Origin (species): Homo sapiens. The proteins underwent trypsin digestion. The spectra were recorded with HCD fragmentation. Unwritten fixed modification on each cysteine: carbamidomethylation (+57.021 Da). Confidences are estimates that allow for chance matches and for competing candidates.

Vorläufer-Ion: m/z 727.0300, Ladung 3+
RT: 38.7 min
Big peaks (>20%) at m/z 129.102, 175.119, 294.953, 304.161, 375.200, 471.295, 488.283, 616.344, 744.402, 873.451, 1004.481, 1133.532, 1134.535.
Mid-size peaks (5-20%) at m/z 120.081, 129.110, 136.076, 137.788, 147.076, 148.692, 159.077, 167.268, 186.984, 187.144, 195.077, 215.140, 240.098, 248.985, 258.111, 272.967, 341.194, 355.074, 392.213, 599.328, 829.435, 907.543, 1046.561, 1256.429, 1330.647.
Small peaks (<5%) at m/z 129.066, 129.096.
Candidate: TLKATASSSAQEMEQQLAER (confidence 0.99)
Elemental formula: C88H151N27O35S
Precursor error: +4.4 ppm
Share of listed intensity explained: 66%
Source protein: COP9 signalosome complex subunit 7b (COPS7B, Q9H9Q2)
Order not fixed by the main ion series: T1-L2, K3-Q11
Peak annotations:
* 159.077 = int. AS
* 175.119 = y1
* 187.144 = a2
* 215.140 = b2
* 240.098 = int. QE-18
* 258.111 = int. QE
* 304.161 = y2
* 375.200 = y3
* 488.283 = y4
* 616.344 = y5
* 744.402 = y6
* 829.435 = b9-18
* 873.451 = y7
* 1004.481 = y8
* 1046.561 = b11
* 1133.532 = y9
* 1134.535 = y9 iso1